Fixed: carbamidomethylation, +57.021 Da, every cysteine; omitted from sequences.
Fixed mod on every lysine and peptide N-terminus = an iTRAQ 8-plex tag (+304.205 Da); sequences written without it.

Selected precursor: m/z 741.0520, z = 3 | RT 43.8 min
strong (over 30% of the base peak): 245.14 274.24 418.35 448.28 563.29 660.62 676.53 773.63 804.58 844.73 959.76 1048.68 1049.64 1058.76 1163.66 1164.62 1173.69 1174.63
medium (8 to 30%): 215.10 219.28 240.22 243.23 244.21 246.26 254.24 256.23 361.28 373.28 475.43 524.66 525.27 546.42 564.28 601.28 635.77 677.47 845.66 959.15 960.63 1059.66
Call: IGANLADVDPM[+15.9949]QLDSSVR [99%]
Calculated monoisotopic mass: 2220.1363 Da; Explained intensity: 75%; Bonds covered: 13 of 17; Precursor neutral mass: 2220.134 Da; Order not fixed by the main ion series: A3-N4, L5-A6, P10-M11, V17-R18
Fragment assignments:
mz,ion
256.23,y2-H2O
274.24,y2
361.28,y3
418.35,b1
448.28,y4
475.43,b2
524.66,y9^2+
546.42,b3 or y5-NH3
563.29,y5
564.28,y5 iso1
660.62,b4
676.53,y6
677.47,y6 iso1
773.63,b5 or b12^2+
804.58,y7
844.73,b6
845.66,b6 iso1
959.76,b7
960.63,b7 iso1
1048.68,y9
1049.64,y9 iso1
1058.76,b8
1059.66,b8 iso1
1163.66,y10
1164.62,y10 iso1
1173.69,b9
1174.63,b9 iso1

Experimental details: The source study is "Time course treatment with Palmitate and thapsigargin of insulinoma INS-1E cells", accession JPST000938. The sample was obtained from Rattus rattus. Conditions of this sample: material: INS-1E insulinoma cells; strain: INS-1E. The protein sample was treated with trypsin for digestion. Run on LTQ Orbitrap Velos, fragmented with CID. Expect fragment mass errors of up to 0.5 m/z.